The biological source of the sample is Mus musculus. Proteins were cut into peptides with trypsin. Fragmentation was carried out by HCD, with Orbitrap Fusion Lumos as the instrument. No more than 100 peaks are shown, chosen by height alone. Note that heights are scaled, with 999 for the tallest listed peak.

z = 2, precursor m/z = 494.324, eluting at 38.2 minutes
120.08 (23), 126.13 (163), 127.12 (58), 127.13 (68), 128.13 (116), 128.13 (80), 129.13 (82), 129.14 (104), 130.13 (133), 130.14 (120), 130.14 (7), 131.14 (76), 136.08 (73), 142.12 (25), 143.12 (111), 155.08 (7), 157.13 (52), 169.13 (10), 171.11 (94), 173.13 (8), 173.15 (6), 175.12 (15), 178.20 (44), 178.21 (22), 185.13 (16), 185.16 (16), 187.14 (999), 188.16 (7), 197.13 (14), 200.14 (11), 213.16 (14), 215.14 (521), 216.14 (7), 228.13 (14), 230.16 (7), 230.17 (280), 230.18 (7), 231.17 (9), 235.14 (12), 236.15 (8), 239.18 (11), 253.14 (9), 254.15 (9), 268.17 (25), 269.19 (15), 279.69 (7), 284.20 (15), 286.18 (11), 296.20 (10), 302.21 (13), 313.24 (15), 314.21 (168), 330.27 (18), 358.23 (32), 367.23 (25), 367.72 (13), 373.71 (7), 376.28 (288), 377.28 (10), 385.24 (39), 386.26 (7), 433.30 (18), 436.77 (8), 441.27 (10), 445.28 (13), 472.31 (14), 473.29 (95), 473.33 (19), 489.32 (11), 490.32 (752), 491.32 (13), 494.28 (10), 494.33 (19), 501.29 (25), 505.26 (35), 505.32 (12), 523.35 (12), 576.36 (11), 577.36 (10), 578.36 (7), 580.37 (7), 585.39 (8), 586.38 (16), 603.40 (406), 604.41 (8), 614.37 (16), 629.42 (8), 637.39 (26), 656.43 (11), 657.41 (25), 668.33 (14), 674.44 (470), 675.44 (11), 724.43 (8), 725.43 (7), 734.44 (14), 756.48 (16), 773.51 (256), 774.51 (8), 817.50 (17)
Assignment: TIVAINK[+229.1629]
How sure: almost certain
Close rivals: none close
Modifications: a TMT 6/10/11-plex tag on K7
Chemical formula: C42[13C]4H83N10[15N]O12
Theoretical neutral mass: 986.6327 Da
Backbone bonds with an ion: 5 of 6
Source protein: Electron transfer flavoprotein subunit alpha, mitochondrial (Etfa, Q99LC5)
Protein's organism: Mus musculus
Order taken from the database: T1-I2
Identified fragments:
126.13,reporter
127.12,reporter
127.13,reporter
128.13,reporter
128.13,reporter
129.13,reporter
129.14,reporter
130.13,reporter
130.14,reporter
130.14,reporter
131.14,reporter
143.12,VA-CO internal
157.13,AI-CO internal
171.11,VA internal
185.13,AI internal
185.16,IV-CO internal
187.14,a2
197.13,b2-H2O
200.14,IN-CO internal
213.16,IV internal
215.14,b2
216.14,b2 13C
228.13,IN internal
230.17,intact tag
231.17,intact tag 13C
284.20,IVA internal
296.20,b3-H2O
314.21,b3
367.23,b4-H2O
376.28,y1
377.28,y1 13C
385.24,b4
472.31,y2-H2O
473.29,y2-NH3
490.32,y2
491.32,y2 13C
585.39,y3-H2O
586.38,y3-NH3
603.40,y3
604.41,y3 13C
656.43,y4-H2O
657.41,y4-NH3
674.44,y4
675.44,y4 13C
756.48,y5-NH3
773.51,y5
774.51,y5 13C